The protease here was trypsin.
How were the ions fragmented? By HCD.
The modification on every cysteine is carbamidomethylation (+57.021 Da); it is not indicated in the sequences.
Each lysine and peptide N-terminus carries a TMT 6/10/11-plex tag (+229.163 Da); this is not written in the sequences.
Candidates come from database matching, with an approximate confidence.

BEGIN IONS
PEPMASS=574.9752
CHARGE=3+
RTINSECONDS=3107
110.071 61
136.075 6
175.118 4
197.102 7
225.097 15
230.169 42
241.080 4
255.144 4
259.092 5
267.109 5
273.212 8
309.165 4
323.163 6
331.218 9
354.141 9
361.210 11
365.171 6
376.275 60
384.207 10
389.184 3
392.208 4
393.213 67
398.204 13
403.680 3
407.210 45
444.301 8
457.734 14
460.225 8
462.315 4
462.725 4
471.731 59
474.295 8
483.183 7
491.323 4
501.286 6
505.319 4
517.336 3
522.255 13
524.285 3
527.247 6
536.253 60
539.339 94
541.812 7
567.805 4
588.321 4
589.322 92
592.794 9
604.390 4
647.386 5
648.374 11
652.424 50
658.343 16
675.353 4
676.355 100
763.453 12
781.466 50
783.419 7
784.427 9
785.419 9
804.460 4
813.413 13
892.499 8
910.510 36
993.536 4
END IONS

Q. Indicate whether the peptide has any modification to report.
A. No modification to report.

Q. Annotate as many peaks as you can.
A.
m/z 110.07: imm H
m/z 136.08: imm Y
m/z 197.10: internal SH-CO
m/z 225.10: internal SH
m/z 230.17: tag ion
m/z 241.08: internal EE-H2O
m/z 259.09: internal EE
m/z 267.11: internal HE
m/z 354.14: internal SHE
m/z 361.21: b1
m/z 376.28: y1
m/z 398.20: b5-H2O 2+
m/z 407.21: b5 2+
m/z 462.73: b6-H2O 2+
m/z 471.73: b6 2+
m/z 474.30: b2
m/z 483.18: internal SHEE
m/z 524.29: y6 2+
m/z 527.25: b7-H2O 2+
m/z 536.25: b7 2+
m/z 539.34: y2
m/z 567.81: y7 2+
m/z 589.32: b3
m/z 592.79: b8 2+
m/z 652.42: y3
m/z 658.34: b4-H2O
m/z 676.36: b4
m/z 763.45: y4-H2O
m/z 781.47: y4
m/z 785.42: a5
m/z 813.41: b5
m/z 892.50: y5-H2O
m/z 910.51: y5

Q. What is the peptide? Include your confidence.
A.
* MLDSHEELYK: 99%